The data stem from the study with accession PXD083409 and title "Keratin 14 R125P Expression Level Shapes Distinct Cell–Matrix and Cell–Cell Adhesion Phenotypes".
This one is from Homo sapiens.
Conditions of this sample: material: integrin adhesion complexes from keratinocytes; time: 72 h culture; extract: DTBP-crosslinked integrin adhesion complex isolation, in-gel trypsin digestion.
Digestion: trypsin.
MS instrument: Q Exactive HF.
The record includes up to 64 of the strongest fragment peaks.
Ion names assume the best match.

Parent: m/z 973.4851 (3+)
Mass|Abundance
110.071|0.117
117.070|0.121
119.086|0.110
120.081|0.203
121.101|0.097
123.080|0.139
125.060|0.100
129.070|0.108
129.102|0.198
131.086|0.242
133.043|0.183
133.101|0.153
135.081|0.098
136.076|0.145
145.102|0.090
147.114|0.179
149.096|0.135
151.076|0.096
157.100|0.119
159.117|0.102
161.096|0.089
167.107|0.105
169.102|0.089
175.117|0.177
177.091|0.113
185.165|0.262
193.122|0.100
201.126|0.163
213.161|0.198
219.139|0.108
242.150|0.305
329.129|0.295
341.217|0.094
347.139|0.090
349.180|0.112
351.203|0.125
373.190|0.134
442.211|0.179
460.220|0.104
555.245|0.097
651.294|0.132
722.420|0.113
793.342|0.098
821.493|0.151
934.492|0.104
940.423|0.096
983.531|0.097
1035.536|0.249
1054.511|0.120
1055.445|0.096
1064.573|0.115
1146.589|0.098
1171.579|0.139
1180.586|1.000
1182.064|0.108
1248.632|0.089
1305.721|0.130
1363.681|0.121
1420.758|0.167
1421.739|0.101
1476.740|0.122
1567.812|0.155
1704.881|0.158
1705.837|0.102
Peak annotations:
| m/z | ion |
|---|---|
| 175.117 | y1 +R |
| 349.180 | y3 +SS |
| 722.420 | y6 +FLL |
| 821.493 | y7 +V |
| 1064.573 | y9 +QD |
| 1305.721 | y11 +QL |
| 1420.758 | y12 +D |
| 1567.812 | y13 +F |
| 1704.881 | y14 +H |
| 1180.586 | y21++ |
| 213.161 | b2 +LV |
| 373.190 | b3 +C(+57.02) |
| 460.220 | b4 +S |
| 1171.579 | y21-H2O++ |
| 442.211 | b4-H2O |
| 1363.681 | b25-H2O++ |
| 185.165 | a2 |
| 329.129 | int(VC(+57.02)S-H2O) |
| 347.139 | int(VC(+57.02)S) |
| 555.245 | int(PGVEGD) |
| 110.071 | imm. H |
| 120.081 | imm. F |
| 133.043 | imm. C(cam) |
Shortlist: {"LVC(+57.02)SVPGVEGDTHFDQLQDVFLLSSR": "99%"}
Mods: carbamidomethylation on C3 | Elemental formula: C128H200N34O42S | Calculated mass: 2917.4280 Da | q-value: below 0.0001 | Taxon: Homo sapiens | Residues whose order the peaks leave open: L1-V2, P6-T12, Q16-L17, Q18-D19, F21-L23